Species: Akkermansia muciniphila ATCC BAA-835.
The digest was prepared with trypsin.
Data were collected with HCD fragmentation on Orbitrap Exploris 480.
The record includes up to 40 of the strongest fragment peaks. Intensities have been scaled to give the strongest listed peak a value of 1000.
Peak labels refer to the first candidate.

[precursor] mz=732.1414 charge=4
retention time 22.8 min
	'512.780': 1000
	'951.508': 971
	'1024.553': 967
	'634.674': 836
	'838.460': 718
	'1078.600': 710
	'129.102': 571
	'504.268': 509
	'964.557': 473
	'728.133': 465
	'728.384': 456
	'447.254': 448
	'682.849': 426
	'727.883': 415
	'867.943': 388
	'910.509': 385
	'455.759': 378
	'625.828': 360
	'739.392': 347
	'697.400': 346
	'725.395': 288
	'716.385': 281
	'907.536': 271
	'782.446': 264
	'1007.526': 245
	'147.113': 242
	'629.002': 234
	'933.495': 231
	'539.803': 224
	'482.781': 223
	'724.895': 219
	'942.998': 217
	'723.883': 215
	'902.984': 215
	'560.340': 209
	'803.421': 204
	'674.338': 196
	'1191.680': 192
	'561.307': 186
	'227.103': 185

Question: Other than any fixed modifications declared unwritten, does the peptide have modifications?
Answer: No, none to report.

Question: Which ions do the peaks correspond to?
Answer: y1+ at 147.113 | y4+ at 447.254 | y5+ at 560.340 | y6+ at 697.400 | y8+ at 907.536 | y9+ at 964.557 | y9++ at 482.781 | y10+ at 1078.600 | y10++ at 539.803 | y11+ at 1191.680 | y13++ at 724.895 | y16++ at 838.460 | y17++ at 902.984 | y18++ at 951.508 | y18+++ at 634.674 | b7+ at 782.446 | b8+ at 910.509 | b8++ at 455.759 | b9+ at 1024.553 | b9++ at 512.780 | b10++ at 561.307 | b11++ at 625.828 | b13++ at 682.849 | b14++ at 739.392 | b15++ at 803.421 | b16++ at 867.943 | y1-H2O+ at 129.102 | y13-NH3++ at 716.385 | y18-NH3++ at 942.998 | b9-NH3+ at 1007.526 | b9-NH3++ at 504.268 | b13-NH3++ at 674.338 | parent-NH3++++ at 727.883 | internal PE at 227.103 | y13++ iso1 at 725.395 | parent-NH3++++ iso1 at 728.133 | parent-NH3++++ iso2 at 728.384

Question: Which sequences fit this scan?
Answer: KAVRPTEQNPEGGIQEINGPIHISNVK 99%

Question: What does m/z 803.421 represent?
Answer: The peak at m/z 803.421 is the ion b15++, which here means the first 15 residues (KAVRPTEQNPEGGIQ), charge 2+.